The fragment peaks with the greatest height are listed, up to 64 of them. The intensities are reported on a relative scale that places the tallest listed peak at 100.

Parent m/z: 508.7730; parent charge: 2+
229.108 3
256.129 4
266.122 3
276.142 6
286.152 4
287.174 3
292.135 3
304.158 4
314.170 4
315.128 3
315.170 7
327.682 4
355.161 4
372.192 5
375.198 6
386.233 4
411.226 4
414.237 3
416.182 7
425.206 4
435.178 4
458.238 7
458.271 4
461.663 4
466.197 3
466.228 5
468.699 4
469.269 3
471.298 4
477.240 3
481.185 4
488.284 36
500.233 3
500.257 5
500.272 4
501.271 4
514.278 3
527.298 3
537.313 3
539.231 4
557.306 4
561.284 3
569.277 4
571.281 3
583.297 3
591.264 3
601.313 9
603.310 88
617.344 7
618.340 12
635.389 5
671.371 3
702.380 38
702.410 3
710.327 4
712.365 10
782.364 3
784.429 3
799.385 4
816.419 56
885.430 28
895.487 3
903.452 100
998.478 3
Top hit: ISNVDLAER
Estimated confidence: 99%
Mods: none; Calculated mass: 1015.5298 Da; Intensity explained: 65%; Protein match: AsnC-family transcriptional regulator (CCNA_02618, A0A0H3C9J5); Precursor neutral mass: 1015.531 Da; Order not shown by the fragments: E8-R9
Assigned peaks: y2-18 = 286.152, a3 = 287.174, y2 = 304.158, int(LAE) = 314.170, b3 = 315.170, y3 = 375.198, b4 = 414.237, y4 = 488.284, precursor-17^2 = 500.257, y5 = 603.310, y6 = 702.380, y7-17 = 799.385, y7 = 816.419, y8-18 = 885.430, y8 = 903.452

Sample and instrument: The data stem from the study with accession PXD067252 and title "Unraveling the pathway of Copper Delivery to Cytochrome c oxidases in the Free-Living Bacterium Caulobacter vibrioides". Material from Caulobacter vibrioides NA1000 was analysed. Experimental condition: strain: NA1000; material: whole cells. Enzyme: trypsin. MS/MS acquired on timsTOF Pro.